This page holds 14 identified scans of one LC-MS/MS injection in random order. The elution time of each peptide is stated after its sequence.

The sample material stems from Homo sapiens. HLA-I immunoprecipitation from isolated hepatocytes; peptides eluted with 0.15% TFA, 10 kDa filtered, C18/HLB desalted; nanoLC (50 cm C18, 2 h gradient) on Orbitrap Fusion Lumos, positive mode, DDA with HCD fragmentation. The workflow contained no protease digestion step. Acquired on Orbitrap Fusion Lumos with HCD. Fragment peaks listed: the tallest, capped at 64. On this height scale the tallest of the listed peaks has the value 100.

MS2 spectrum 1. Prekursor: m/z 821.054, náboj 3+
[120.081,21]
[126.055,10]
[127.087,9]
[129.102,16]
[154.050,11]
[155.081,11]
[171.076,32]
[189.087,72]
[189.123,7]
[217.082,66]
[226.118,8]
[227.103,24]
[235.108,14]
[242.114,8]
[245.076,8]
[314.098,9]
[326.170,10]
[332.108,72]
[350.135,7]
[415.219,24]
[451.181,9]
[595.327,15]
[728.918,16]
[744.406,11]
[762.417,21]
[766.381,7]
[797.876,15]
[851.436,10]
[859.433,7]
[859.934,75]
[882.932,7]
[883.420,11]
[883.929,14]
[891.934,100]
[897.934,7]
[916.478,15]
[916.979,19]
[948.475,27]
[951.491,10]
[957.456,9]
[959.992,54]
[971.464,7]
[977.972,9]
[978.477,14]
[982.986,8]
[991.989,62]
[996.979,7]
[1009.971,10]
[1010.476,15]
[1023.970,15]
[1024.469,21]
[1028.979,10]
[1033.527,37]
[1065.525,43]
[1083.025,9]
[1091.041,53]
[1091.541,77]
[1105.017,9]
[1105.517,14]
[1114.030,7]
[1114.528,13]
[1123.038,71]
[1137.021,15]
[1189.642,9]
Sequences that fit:
* SEDFSLPAYM[Oxidation]DRRDHPLPEVA (99%)
Annotation:
120.08: Imm-F
189.09: a2
189.12: y2
217.08: b2
227.10: internal PE
235.11: internal FS
245.08: internal ED
314.10: b3-H2O
326.17: internal PEV
332.11: b3
350.14: internal DFS
415.22: y4
595.33: y10++
744.41: y7-H2O
762.42: y7
859.43: y8-H2O
859.93: y15-CH4SO++
882.93: y15-H2O++
883.42: y15-NH3++
883.93: y15-NH3++ isotope
891.93: y15++
916.48: y16-CH4SO++
916.98: y16-CH4SO++ isotope
948.48: y16++
959.99: y17-CH4SO++
982.99: y17-H2O++
991.99: y17++
1023.97: b17++
1024.47: b17++ isotope
1033.53: y18-CH4SO++
1065.53: y18++
1091.04: y19-CH4SO++
1091.54: y19-CH4SO++ isotope
1114.03: y19-H2O++
1114.53: y19-NH3++
1123.04: y19++
1137.02: b19++
1189.64: y10
Recorded at 62.4 min

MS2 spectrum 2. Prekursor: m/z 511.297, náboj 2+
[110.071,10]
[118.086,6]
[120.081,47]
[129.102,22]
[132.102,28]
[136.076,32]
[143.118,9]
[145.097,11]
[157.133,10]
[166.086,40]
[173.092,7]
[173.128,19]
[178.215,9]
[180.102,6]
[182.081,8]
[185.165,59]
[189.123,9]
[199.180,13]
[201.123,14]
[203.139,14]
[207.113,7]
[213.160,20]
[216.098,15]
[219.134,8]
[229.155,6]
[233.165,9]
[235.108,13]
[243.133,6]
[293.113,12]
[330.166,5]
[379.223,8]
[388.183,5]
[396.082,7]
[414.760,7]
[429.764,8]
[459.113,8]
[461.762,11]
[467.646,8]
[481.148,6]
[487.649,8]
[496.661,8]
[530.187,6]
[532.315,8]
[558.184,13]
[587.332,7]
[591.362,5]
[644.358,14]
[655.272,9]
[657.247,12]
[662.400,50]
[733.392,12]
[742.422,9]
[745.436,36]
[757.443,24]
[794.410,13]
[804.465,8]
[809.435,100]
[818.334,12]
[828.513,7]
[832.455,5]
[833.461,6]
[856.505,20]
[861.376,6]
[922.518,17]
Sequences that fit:
* VLM[Oxidation]ARLGVF (99%)
Annotation:
120.08: Imm-F
166.09: y1
185.17: a2
213.16: b2
379.22: b7++
429.76: y8-CH4SO++
461.76: y8++
587.33: b5
591.36: y5
662.40: y6
745.44: y7-CH4SO
757.44: b7
809.44: y7
828.51: a8
856.51: b8
922.52: y8
Recorded at 69.6 min

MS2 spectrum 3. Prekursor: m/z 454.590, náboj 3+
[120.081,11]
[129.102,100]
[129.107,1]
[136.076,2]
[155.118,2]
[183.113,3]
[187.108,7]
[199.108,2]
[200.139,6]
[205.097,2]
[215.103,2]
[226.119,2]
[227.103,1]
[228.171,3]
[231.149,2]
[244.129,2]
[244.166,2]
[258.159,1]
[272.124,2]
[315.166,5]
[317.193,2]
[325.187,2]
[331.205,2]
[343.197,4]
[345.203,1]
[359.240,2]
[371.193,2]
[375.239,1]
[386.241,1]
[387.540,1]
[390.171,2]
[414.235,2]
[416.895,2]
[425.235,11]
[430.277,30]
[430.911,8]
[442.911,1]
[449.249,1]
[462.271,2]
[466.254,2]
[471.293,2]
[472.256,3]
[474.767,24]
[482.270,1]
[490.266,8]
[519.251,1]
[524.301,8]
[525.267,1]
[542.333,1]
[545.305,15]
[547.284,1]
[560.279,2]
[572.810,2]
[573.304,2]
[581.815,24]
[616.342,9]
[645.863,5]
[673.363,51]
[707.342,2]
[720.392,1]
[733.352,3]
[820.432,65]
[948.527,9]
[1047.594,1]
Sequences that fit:
* AKDVKFGADARAL (99%)
Annotation:
120.08: Imm-F
183.11: b2-NH3
187.11: internal DV-CO
199.11: b4-NH3++
200.14: b2
205.10: internal FG
215.10: internal DV
228.17: internal VK
244.13: internal KD
315.17: b3
343.20: internal KDV
345.20: b6++
359.24: y3
375.24: internal VKF
386.24: a4
414.24: b4
430.28: y4
430.91: y12+++
466.25: y9-NH3++
471.29: internal KDVK
474.77: y9++
490.27: internal DVKF
524.30: y10++
542.33: b5
545.31: y5
572.81: y11-H2O++
573.30: y11-NH3++
581.82: y11++
616.34: y6
645.86: y12++
673.36: y7
820.43: y8
948.53: y9
1047.59: y10
Recorded at 39.8 min

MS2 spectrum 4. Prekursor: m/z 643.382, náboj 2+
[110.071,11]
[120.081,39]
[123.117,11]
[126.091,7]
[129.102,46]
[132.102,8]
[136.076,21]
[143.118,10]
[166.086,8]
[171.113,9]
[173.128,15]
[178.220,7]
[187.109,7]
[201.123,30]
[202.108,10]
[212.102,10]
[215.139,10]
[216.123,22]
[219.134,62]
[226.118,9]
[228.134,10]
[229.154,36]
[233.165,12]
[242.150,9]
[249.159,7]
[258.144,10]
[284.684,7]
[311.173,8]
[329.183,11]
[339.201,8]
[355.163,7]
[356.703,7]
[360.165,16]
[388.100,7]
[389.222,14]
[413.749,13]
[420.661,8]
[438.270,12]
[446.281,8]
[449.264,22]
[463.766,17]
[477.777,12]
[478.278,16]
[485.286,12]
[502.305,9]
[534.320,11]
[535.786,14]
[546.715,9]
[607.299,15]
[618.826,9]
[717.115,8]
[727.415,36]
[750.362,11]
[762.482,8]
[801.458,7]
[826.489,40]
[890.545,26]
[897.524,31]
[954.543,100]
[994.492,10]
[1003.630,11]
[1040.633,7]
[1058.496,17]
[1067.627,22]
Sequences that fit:
* KIM[Oxidation]PAGLVAGLSL (99%)
Annotation:
132.10: y1
201.12: y2-H2O
219.13: y2
226.12: internal PAG
228.13: internal VAG
242.15: internal AGL
258.14: internal GLS
329.18: internal AGLS
339.20: internal PAGL
389.22: b3
413.75: b8++
438.27: internal PAGLV
449.26: b9++
477.78: b10++
534.32: b11++
727.42: b7
826.49: b8
890.55: b10-CH4SO
897.52: b9
954.54: b10
1003.63: b11-CH4SO
1067.63: b11
Recorded at 78.9 min

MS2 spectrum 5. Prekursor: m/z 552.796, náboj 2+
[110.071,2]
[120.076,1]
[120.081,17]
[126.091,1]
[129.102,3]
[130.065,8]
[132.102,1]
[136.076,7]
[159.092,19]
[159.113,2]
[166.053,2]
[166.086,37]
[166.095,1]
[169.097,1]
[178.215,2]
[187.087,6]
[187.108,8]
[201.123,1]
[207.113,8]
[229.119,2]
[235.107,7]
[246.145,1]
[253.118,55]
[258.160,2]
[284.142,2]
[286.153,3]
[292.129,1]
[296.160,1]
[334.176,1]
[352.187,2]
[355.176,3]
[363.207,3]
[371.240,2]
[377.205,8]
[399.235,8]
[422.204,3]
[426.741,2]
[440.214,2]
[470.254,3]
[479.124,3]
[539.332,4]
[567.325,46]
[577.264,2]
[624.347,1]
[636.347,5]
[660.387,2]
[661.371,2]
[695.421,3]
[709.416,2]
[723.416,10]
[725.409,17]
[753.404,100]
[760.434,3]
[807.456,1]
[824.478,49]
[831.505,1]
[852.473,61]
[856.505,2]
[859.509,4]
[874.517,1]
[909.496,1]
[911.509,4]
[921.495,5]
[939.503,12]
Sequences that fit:
* RELPAWVSF (99%)
Annotation:
120.08: Imm-F
159.09: Imm-W
159.11: internal VS-CO
166.09: y1
169.10: internal PA
187.11: internal VS
235.11: y2-H2O
253.12: y2
286.15: b2
334.18: y3-H2O
352.19: y3
355.18: internal PAW
371.24: a3
377.21: b6++
399.24: b3
426.74: b7++
470.25: b8++
539.33: a5
567.33: b5
725.41: a6
753.40: b6
824.48: a7
852.47: b7
911.51: a8
921.50: b8-H2O
939.50: b8
Recorded at 79.6 min

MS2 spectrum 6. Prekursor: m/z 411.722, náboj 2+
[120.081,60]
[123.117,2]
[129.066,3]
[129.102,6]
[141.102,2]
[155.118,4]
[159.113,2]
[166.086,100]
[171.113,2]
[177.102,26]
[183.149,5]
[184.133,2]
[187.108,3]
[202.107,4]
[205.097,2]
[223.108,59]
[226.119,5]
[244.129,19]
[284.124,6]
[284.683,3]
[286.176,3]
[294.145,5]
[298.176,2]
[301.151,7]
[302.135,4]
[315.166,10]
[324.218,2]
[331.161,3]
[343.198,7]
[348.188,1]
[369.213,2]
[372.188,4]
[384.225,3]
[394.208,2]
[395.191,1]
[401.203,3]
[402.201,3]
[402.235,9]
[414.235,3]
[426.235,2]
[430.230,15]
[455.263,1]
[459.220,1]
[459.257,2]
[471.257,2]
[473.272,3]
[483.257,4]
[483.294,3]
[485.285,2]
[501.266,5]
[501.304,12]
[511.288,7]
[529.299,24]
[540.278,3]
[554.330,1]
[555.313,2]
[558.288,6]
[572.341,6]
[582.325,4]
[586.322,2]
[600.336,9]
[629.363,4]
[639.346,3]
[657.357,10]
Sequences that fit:
* KDSVVAGF (99%)
Annotation:
120.08: Imm-F
129.07: internal AG
159.11: internal SV-CO
166.09: y1
171.11: internal VA
187.11: internal SV
205.10: y2-H2O
223.11: y2
226.12: b2-H2O
244.13: b2
284.12: internal DSV-H2O
286.18: internal SVV
294.15: y3
302.14: internal DSV
331.16: b3
401.20: internal DSVV
402.24: a4
430.23: b4
501.30: a5
511.29: b5-H2O
529.30: b5
572.34: a6
582.33: b6-H2O
600.34: b6
629.36: a7
639.35: b7-H2O
657.36: b7
Recorded at 50.2 min

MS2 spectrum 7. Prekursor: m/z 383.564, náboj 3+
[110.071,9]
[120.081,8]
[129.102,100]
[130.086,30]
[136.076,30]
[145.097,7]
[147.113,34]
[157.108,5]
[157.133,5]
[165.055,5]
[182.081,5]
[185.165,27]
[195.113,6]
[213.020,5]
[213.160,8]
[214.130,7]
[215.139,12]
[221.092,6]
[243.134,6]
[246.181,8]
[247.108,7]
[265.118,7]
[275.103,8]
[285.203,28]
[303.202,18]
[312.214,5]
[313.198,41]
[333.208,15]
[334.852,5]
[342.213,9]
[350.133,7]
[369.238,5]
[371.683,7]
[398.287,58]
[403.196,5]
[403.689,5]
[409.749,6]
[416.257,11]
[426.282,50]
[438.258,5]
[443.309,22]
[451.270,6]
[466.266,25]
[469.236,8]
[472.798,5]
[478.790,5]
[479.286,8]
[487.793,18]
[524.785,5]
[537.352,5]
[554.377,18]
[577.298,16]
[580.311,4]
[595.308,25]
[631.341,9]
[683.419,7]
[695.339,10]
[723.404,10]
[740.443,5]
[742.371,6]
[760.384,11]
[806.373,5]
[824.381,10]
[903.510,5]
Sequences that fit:
* RGVLKEYGVK (99%)
Annotation:
129.10: y1-H2O
130.09: y1-NH3
136.08: Imm-Y
147.11: y1
185.17: internal VL-CO
213.16: internal VL
214.13: b2
221.09: internal YG
246.18: y2
285.20: a3
303.20: y3
313.20: b3
333.21: b6-H2O++
342.21: b6++
350.13: internal EYG
398.29: a4
426.28: b4
466.27: y4
537.35: b5-NH3
554.38: b5
577.30: y5-H2O
595.31: y5
683.42: b6
723.40: y6
903.51: b8
Recorded at 31.1 min

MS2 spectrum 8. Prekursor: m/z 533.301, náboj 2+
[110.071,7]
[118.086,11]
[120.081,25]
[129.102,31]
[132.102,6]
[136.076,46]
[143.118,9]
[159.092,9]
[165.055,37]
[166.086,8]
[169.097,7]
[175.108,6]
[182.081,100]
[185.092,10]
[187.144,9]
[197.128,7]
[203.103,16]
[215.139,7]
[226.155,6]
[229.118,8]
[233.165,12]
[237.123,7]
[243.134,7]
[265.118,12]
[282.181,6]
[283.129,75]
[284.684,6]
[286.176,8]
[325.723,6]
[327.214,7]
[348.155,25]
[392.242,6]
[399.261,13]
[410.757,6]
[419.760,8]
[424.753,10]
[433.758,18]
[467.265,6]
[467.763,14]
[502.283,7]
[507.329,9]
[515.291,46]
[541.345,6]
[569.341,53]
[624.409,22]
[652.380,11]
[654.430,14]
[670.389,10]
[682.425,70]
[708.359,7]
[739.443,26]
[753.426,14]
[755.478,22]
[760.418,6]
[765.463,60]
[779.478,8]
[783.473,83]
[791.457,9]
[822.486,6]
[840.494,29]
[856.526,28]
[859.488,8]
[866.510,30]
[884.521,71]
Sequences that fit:
* GLRLELTTY (99%)
Annotation:
136.08: Imm-Y
143.12: a2
175.11: internal TT-CO
182.08: y1
185.09: internal TT-H2O
187.14: internal LT-CO
197.13: internal LT-H2O
203.10: internal TT
215.14: internal LT
243.13: internal LE
265.12: y2-H2O
283.13: y2
327.21: b3
392.24: b7++
433.76: b8-H2O++
541.35: a5
569.34: b5
654.43: a6
682.43: b6
755.48: a7
765.46: b7-H2O
783.47: b7
856.53: a8
866.51: b8-H2O
884.52: b8
Recorded at 67.4 min

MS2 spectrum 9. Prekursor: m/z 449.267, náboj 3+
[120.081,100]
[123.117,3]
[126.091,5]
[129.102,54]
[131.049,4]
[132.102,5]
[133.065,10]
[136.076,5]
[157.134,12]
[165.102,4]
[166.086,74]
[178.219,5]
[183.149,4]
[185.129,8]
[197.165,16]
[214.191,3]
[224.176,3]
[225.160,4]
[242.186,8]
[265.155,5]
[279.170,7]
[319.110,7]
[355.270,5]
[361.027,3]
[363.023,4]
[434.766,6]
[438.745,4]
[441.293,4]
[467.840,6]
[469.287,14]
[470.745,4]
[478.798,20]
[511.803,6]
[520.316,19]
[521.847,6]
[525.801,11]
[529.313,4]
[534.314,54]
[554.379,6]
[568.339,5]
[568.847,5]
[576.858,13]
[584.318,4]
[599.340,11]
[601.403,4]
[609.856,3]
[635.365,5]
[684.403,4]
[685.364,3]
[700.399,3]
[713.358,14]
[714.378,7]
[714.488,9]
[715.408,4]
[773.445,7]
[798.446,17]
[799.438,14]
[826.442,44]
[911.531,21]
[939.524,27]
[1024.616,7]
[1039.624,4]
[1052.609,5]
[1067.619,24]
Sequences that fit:
* KIIEDLRAQIF (99%)
Annotation:
120.08: Imm-F
166.09: y1
214.19: a2
224.18: b2-H2O
225.16: b2-NH3
242.19: b2
279.17: y2
355.27: b3
434.77: b7++
469.29: internal LRAQ
525.80: b9-NH3++
534.31: b9++
599.34: b5
1039.62: a9
1067.62: b9
Recorded at 67.1 min

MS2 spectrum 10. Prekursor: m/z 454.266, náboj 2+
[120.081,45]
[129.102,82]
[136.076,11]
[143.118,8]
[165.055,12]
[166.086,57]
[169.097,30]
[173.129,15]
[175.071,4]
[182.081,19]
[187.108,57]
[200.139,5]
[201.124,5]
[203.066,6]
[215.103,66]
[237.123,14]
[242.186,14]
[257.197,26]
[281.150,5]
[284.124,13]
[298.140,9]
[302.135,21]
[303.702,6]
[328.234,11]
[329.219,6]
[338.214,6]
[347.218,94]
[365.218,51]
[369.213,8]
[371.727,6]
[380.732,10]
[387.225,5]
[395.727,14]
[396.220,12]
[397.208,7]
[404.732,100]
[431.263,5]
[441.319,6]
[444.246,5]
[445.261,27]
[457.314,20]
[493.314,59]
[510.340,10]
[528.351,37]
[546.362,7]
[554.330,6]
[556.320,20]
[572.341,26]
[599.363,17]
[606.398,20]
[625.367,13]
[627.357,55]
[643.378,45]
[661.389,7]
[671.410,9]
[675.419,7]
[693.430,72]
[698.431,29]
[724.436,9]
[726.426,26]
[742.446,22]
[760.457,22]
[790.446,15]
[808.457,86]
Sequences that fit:
* VDSLKKAF (99%)
Annotation:
120.08: Imm-F
166.09: y1
173.13: internal SL-CO
175.07: internal DS-CO
187.11: a2
200.14: internal KA
201.12: internal SL
203.07: internal DS
215.10: b2
237.12: y2
242.19: internal LK
257.20: internal KK
284.12: b3-H2O
302.14: b3
303.70: y5++
328.23: internal KKA
329.22: internal SLK
338.21: y6-H2O++
347.22: y6++
365.22: y3
371.73: b7++
395.73: y7-H2O++
396.22: y7-NH3++
397.21: b4-H2O
404.73: y7++
441.32: internal LKKA
444.25: internal DSLK
445.26: precursor-H2O++
457.31: internal SLKK
493.31: y4
606.40: y5
671.41: b6
675.42: y6-H2O
693.43: y6
724.44: b7-H2O
742.45: b7
790.45: y7-H2O
808.46: y7
Recorded at 37.5 min

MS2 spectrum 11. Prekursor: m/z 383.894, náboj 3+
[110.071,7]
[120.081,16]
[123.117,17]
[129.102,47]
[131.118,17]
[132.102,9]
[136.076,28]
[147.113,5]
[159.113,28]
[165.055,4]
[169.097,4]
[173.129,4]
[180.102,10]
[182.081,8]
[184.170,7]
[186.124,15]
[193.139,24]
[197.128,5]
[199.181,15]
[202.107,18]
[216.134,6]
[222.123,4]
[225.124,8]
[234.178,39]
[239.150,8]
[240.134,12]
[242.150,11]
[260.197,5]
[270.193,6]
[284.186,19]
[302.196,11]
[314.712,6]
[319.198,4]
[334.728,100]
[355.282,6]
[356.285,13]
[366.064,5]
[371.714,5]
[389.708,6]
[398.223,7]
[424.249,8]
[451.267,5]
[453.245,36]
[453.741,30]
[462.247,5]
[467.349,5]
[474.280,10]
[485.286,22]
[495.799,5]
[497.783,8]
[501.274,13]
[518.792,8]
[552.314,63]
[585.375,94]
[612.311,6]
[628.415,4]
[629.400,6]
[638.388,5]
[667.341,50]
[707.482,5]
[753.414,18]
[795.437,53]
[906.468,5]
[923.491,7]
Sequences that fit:
* ILQKDTRLY (99%)
Annotation:
136.08: Imm-Y
182.08: y1
199.18: a2
389.71: y6-NH3++
398.22: y6++
451.27: y3
453.25: y7-H2O++
453.74: y7-NH3++
462.25: y7++
501.27: internal KDTR
518.79: y8++
552.31: y4
667.34: y5
795.44: y6
906.47: y7-NH3
923.49: y7
Recorded at 40.5 min

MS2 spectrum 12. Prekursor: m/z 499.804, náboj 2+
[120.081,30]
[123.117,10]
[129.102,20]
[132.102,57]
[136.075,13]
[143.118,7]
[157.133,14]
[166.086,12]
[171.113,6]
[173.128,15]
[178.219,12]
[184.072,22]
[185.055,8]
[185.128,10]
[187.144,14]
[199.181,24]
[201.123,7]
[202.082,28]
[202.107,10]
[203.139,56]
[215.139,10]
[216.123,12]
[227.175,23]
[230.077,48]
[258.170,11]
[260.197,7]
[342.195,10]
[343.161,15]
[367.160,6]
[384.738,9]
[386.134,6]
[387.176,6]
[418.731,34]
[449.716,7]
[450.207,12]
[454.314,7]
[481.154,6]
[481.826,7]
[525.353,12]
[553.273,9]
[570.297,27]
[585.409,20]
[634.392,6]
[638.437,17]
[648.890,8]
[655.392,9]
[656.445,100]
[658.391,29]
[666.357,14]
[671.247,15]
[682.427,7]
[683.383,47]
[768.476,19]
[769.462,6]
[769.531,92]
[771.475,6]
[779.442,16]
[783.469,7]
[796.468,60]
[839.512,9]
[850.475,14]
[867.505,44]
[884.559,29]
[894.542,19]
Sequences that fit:
* NDLARILAL (99%)
Annotation:
132.10: y1
185.13: y2-H2O
199.18: internal IL-CO
202.08: a2
203.14: y2
227.18: internal IL
230.08: b2
342.20: b6++
343.16: b3
454.31: internal LARI
553.27: b5-NH3
570.30: b5
585.41: y5
655.39: a6
656.45: y6
666.36: b6-NH3
683.38: b6
768.48: a7
769.53: y7
779.44: b7-NH3
796.47: b7
839.51: a8
850.48: b8-NH3
867.51: b8
884.56: y8
Recorded at 81.5 min

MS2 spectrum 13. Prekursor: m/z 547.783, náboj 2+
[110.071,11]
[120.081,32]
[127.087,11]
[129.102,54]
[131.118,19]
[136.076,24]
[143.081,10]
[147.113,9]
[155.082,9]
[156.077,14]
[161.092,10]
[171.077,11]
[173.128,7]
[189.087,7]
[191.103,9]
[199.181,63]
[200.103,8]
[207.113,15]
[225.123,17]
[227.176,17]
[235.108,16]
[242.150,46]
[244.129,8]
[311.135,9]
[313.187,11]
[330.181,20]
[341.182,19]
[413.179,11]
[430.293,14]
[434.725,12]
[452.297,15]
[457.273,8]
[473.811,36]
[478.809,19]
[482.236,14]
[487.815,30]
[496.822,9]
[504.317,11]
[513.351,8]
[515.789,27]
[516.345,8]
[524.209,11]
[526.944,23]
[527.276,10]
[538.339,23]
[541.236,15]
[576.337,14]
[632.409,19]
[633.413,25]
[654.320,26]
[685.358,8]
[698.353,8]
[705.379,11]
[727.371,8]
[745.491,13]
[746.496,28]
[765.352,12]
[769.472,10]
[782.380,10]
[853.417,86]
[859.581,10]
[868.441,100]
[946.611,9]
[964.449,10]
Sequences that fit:
* LQAQIQEQH (99%)
Annotation:
110.07: Imm-H
156.08: y1
225.12: b2-NH3
242.15: b2
313.19: b3
413.18: y3
482.24: y8-H2O++
524.21: y4-NH3
541.24: y4
654.32: y5
765.35: y6-NH3
782.38: y6
853.42: y7
964.45: y8-NH3
Recorded at 31.8 min

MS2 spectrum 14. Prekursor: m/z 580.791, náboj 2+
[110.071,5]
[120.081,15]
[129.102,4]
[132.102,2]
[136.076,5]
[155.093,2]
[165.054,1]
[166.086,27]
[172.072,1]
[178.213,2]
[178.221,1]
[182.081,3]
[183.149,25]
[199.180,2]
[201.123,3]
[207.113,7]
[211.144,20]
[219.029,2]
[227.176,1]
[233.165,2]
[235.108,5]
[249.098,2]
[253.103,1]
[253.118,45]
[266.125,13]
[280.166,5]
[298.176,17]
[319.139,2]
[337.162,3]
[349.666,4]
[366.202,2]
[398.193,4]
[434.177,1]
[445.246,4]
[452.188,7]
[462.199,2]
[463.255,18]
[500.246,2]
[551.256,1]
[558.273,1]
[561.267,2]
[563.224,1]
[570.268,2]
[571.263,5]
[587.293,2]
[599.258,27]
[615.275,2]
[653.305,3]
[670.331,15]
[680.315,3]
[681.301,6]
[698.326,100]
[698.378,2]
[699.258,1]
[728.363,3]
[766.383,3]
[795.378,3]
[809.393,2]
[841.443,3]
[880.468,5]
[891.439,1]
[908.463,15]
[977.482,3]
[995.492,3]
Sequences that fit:
* HQADFVPISF (99%)
Annotation:
110.07: Imm-H
120.08: Imm-F
166.09: y1
183.15: internal PI-CO
201.12: internal IS
211.14: internal PI
235.11: y2-H2O
249.10: b2-NH3
253.12: y2
266.13: b2
280.17: internal PIS-H2O
298.18: internal PIS
337.16: b3
349.67: b6++
366.20: y3
398.19: b7++
434.18: b4-H2O
445.25: y4-H2O
452.19: b4
462.20: internal QADF
463.26: y4
571.26: a5
599.26: b5
670.33: a6
680.32: b6-H2O
681.30: b6-NH3
698.33: b6
795.38: b7
880.47: a8
891.44: b8-NH3
908.46: b8
977.48: b9-H2O
995.49: b9
Recorded at 77.6 min